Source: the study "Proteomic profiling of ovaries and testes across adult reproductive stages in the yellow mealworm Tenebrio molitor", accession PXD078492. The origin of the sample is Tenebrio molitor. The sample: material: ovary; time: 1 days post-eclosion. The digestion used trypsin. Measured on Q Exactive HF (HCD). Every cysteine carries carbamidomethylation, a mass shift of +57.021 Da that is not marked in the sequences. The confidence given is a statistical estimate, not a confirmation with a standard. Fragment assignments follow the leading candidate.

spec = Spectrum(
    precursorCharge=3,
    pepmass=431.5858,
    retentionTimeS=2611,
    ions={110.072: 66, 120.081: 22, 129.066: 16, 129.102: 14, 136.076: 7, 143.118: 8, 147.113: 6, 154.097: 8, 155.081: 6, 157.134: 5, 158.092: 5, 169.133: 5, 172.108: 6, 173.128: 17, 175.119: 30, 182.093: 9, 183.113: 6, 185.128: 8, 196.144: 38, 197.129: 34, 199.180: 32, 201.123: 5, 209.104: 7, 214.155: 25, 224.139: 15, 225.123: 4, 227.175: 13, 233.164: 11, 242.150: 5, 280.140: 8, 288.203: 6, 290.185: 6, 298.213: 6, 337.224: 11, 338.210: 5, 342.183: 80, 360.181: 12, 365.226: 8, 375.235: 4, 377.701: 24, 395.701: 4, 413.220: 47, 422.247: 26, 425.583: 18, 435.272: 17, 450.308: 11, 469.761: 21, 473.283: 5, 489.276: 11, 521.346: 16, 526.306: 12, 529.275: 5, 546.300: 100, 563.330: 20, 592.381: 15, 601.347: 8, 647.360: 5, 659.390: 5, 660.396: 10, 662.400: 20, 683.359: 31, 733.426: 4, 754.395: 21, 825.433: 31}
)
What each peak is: 175.119 is y1, 288.203 is y2, 375.235 is y3, 489.276 is y4, 546.300 is y5, 683.359 is y6, 342.183 is y6²⁺, 754.395 is y7, 377.701 is y7²⁺, 825.433 is y8, 413.220 is y8²⁺, 469.761 is y9²⁺, 526.306 is y10²⁺, 242.150 is b2, 158.092 is y1-NH3, 529.275 is y5-NH3, 224.139 is b2-H2O, 225.123 is b2-NH3, 337.224 is b3-H2O, 338.210 is b3-NH3, 450.308 is b4-H2O, 521.346 is b5-H2O, 592.381 is b6-H2O, 365.226 is b7-H2O²⁺, 214.155 is a2, 425.583 is p-H2O³⁺, 157.134 is IA-CO internal, 173.128 is SL-CO internal, 183.113 is SL-H2O internal, 185.128 is IA internal, 199.180 is IL-CO internal, 201.123 is SL internal, 209.104 is AH internal, 227.175 is IL internal, 280.140 is AAH internal, 298.213 is LIA internal, 110.072 is imm. H
Best candidate: QILIAAHGNSLR
Probability correct: 99%
Alternative assignments: -
Molecular formula: C56H97N19O16
Calculated mass: 1291.7361 Da
Intensity explained: 69%
Bonds covered: 10 of 11
Source protein: Phosphoglycerate mutase (GEV33_006672, A0A8J6HLC7)
Protein positions: 181-192
Taxon: Tenebrio molitor
Precursor neutral mass: 1291.736 Da
Order not fixed by the main ion series: Q1-I2